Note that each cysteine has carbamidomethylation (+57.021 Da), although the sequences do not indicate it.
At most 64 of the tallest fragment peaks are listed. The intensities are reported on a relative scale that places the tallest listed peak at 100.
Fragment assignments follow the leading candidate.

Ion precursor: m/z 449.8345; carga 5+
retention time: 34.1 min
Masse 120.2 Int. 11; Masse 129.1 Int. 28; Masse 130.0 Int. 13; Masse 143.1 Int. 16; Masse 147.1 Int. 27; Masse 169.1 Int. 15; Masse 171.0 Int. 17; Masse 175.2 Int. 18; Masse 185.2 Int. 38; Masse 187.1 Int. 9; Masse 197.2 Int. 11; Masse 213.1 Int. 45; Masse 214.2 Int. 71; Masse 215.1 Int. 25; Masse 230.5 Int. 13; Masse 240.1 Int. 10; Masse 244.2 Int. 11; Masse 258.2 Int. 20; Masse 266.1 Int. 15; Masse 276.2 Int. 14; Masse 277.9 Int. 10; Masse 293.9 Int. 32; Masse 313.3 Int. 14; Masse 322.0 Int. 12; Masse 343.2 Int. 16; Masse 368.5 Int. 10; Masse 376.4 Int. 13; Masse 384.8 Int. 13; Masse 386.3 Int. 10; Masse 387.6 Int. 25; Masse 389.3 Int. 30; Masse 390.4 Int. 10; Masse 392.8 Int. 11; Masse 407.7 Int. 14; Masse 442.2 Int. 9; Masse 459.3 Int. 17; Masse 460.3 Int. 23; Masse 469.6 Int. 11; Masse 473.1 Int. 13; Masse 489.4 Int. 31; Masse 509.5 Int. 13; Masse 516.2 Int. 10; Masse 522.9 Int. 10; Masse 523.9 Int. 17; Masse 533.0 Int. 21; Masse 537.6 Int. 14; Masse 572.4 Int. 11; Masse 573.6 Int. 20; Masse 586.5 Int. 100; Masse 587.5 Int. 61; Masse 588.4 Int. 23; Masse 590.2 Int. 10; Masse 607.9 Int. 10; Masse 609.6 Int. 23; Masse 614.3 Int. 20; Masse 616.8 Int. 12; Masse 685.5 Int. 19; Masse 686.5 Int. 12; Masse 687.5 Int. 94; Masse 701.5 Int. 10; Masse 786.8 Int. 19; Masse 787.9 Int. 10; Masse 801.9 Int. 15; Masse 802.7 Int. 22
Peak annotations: 586.5 -> b11^2; 389.3 -> y3; 129.1 -> y1-18; 147.1 -> y1; 460.3 -> y4; 343.2 -> b3; 537.6 -> y10^2; 276.2 -> y2; 701.5 -> y7; 390.4 -> y3 M+1; 442.2 -> b4 or y4-18; 187.1 -> b2
Top hit: ADRVQTTEEAAERSGLAALEK (99%)
Calculated monoisotopic mass: 2244.1346 Da
Precursor error: +0.7 ppm
Intensity explained: 22%
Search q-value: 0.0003
Taxon: Methylorubrum extorquens
Precursor neutral mass: 2244.136 Da

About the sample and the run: Biological source: Methylorubrum extorquens PA1. Recorded for this sample: strain: PA1; material: bacterial cells. The proteins had been digested by trypsin. Instrument used: Orbitrap Fusion. Fragmentation used: HCD. Expect fragment mass errors of up to 0.5 m/z.